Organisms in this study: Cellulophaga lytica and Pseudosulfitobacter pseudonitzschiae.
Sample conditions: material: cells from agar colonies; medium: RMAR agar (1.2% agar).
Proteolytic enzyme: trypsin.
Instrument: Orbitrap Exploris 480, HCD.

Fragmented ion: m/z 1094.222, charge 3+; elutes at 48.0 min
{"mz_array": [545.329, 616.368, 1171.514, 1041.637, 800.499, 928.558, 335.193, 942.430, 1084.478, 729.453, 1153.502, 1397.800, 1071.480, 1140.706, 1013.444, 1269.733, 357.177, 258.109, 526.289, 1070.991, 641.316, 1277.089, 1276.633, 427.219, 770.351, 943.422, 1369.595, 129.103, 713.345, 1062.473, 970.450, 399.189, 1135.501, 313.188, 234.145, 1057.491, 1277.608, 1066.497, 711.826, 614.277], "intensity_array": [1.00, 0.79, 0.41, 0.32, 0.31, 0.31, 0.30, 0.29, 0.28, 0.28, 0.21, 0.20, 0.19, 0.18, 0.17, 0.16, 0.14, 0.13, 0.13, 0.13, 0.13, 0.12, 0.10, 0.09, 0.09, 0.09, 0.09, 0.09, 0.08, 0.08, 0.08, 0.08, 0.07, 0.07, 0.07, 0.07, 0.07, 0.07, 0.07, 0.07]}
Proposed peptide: TPIDVDEGGEASPTAETNVQEVIQAIAPITSK [secure]
PTMs: none
Share of listed intensity explained: 79%
Bonds covered: 18 of 31
Order not fixed by the main ion series: T1-D4, G8-E10, P13-V19, P28-I29, S31-K32
Interpreted peaks:
y_2	234.145
y_3	335.193
y_5	545.329
y_6	616.368
y_7	729.453
y_8	800.499
y_9	928.558
y_10	1041.637
y_11	1140.706
y_12	1269.733
y_13	1397.800
b_4	427.219
b_5	526.289
b_6	641.316
b_7	770.351
b_10	1013.444
b_11	1084.478
b_12	1171.514
y_1-H2O	129.103
b_12-H2O	1153.502
internal-QE	258.109
internal-IQA	313.188
internal-VQE	357.177
internal-PTAE	399.189
internal-PTAETN	614.277